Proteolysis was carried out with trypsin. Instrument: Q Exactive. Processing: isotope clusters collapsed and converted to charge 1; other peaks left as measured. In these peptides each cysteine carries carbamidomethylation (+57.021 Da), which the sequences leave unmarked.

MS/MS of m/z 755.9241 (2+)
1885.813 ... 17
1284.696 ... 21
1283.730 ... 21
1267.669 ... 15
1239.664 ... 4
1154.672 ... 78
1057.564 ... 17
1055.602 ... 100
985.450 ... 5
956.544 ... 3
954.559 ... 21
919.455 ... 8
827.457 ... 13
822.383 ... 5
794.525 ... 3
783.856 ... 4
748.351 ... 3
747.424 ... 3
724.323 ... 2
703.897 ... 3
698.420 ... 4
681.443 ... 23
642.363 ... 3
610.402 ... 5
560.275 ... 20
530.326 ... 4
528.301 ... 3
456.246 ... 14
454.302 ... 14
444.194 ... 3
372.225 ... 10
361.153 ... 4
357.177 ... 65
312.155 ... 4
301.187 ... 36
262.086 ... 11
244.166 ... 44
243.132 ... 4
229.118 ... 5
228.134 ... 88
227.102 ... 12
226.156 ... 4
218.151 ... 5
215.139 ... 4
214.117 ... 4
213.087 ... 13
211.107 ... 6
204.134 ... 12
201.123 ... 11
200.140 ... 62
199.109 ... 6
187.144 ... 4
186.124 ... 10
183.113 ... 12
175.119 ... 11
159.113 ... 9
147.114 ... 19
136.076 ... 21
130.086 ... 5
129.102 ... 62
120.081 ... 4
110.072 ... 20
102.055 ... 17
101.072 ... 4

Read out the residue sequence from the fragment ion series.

For precursor m/z 755.9241 and charge 2+: neutral mass 1509.834 Da.

y series, read from the C-terminus, starting from water plus a proton (19.018):
y1 147.114: +128.096 = K
y2 244.166: +97.052 = P
y4 454.302: +210.136 = maybe L/I + P; order not shown
y5 610.402: +156.100 = R
y6 681.443: +71.041 = A
y7 794.525: +113.082 = L/I
y8 954.559: +160.034 = C(+57.02)
y9 1055.602: +101.043 = T
y10 1154.672: +99.070 = V
y11 1283.730: +129.058 = E
Spacing between the final y ion and MH+: 227.11 = maybe L/I + N, or Q + V; order not shown

b ions, from the N-terminus, starting at a proton (1.007):
b2 228.134: +227.127 = maybe A + R, or L/I + N, or Q + V; order not shown
b3 357.177: +129.043 = E
b4 456.246: +99.069 = V
b(n) 1057.564: +601.318 = a stretch that the mass alone does not identify

Putting the steps together: <227.127>EVTCLAR<210.136>PK. This is not a full sequence. I and L are not distinguished.

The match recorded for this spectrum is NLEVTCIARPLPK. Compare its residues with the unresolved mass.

NL accounts for the 227.127 gap (calc. 227.127).
PL accounts for the 210.136 gap (calc. 210.137).
Calculated mass 1509.834 Da; observed 1509.834 Da.

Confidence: almost certain
Peak assignments: 102.055 E immonium, 129.102 y1-18, 130.086 y1-17, 147.114 y1, 183.113 int VT-18, 200.140 a2, 201.123 int VT, 211.107 b2-17, 215.139 int LE-28, 226.156 y2-18, 228.134 b2, 229.118 int EV, 243.132 int LE, 244.166 y2, 262.086 int TC, 357.177 b3, 361.153 int VTC, 454.302 y4, 456.246 b4, 528.301 y9^2, 610.402 y5, 642.363 y11^2, 681.443 y6, 747.424 p-17^2, 794.525 y7, 954.559 y8, 1055.602 y9, 1057.564 b9, 1154.672 y10, 1267.669 b11, 1283.730 y11